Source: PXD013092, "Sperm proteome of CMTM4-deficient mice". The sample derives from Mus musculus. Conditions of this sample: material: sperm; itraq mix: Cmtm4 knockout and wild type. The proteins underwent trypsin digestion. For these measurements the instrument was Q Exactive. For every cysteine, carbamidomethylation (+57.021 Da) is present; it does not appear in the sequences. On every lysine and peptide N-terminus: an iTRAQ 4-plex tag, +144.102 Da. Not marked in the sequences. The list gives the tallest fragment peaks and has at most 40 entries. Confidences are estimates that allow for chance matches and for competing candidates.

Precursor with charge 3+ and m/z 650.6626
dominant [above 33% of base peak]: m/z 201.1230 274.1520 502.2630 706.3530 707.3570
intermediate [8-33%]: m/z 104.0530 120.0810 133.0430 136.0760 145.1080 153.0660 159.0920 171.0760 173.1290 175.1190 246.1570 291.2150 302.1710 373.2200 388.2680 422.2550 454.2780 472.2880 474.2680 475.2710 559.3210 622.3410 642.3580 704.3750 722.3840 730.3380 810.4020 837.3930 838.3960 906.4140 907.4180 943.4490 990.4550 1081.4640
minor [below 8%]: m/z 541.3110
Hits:
* VLN[Deamidated]SYWVGEDSTYK (strong)
Calculated mass: 1948.9662 Da
Precursor mass error: -0.1 ppm
Share of listed intensity explained: 21%
Protein match: Large ribosomal subunit protein eL15 (Rpl15, Q9CZM2)
Location: 115-128
Organism: Mus musculus
Order not shown by the fragments: V1-N3, W6-V7, G8-D10, S11-T12
Peaks accounted for: 136.0760 Y immonium, 145.1080 tag ion, 159.0920 W immonium, 291.2150 y1, 454.2780 y2, 472.2880 b3, 541.3110 b4-H2O, 559.3210 b4, 642.3580 y4, 704.3750 b5-H2O, 722.3840 b5, 943.4490 y7